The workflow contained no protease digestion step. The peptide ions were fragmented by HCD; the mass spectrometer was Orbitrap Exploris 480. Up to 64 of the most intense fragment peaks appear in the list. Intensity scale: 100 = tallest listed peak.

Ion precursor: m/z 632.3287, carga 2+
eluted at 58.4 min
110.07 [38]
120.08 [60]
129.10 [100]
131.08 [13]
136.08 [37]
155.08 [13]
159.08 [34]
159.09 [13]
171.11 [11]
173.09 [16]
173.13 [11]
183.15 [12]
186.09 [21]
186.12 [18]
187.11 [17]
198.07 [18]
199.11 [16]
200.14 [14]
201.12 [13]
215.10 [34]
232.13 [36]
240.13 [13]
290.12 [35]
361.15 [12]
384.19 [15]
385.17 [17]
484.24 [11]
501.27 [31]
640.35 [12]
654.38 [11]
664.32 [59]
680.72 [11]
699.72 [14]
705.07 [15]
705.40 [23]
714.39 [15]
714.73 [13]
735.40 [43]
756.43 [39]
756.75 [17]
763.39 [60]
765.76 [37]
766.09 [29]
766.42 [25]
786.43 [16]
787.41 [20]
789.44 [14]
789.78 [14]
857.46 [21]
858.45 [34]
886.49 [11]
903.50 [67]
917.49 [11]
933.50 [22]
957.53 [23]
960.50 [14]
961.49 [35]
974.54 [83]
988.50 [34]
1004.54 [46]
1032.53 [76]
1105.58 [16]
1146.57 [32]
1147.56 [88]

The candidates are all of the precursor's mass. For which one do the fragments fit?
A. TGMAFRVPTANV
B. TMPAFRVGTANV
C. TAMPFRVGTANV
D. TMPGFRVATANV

Choice A, TGMAFRVPTANV. Matched fragment ions of the b and y series: 14 for A, 4 for B, 5 for C and 4 for D.

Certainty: firm
Ions assigned: {"120.08": "Imm-F", "131.08": "a2", "155.08": "int TA-H2O", "159.08": "b2", "171.11": "int PT-CO", "173.09": "int TA", "186.09": "int AN", "199.11": "int PT", "215.10": "y2-NH3", "232.13": "y2", "290.12": "b3", "361.15": "b4", "484.24": "y5-NH3", "501.27": "y5", "664.32": "b6", "735.40": "a7", "756.43": "y7", "763.39": "b7", "886.49": "y8-NH3", "903.50": "y8", "933.50": "a9", "957.53": "y9-NH3", "961.49": "b9", "974.54": "y9", "1004.54": "a10", "1032.53": "b10", "1105.58": "y10", "1146.57": "b11"}